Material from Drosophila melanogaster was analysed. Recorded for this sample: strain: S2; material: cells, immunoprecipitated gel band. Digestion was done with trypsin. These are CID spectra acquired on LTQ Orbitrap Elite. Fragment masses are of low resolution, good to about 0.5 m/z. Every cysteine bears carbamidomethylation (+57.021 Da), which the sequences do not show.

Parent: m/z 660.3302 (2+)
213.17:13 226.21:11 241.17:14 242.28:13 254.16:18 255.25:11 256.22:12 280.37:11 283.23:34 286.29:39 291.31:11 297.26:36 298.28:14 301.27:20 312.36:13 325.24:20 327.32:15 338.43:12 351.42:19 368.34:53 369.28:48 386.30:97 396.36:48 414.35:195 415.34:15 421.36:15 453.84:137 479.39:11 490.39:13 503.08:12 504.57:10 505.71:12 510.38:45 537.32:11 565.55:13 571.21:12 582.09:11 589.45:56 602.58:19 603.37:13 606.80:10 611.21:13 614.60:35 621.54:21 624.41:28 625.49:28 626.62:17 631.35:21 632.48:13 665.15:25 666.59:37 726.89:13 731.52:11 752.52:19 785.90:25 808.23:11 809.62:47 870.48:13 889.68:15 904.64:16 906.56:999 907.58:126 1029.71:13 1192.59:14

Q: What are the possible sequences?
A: GDAGLPGYGIQGSK (99%)

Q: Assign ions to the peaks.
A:
- 283.23: b(4)-H2O
- 386.30: a(5)
- 414.35: b(5)
- 415.34: b(5) M+1
- 453.84: y(9)++
- 510.38: y(10)++
- 589.45: y(6)
- 809.62: y(8)
- 906.56: y(9)
- 907.58: y(9) M+1

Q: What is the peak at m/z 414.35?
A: The signal at m/z 414.35 corresponds to b(5), namely the first 5 residues (GDAGL), charge 1+.

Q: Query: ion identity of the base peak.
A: mz=906.56; ion=y(9); description=the last 9 residues (PGYGIQGSK), charge 1+

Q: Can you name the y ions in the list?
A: y6, y8, y9 and y10.

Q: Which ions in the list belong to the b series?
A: b5.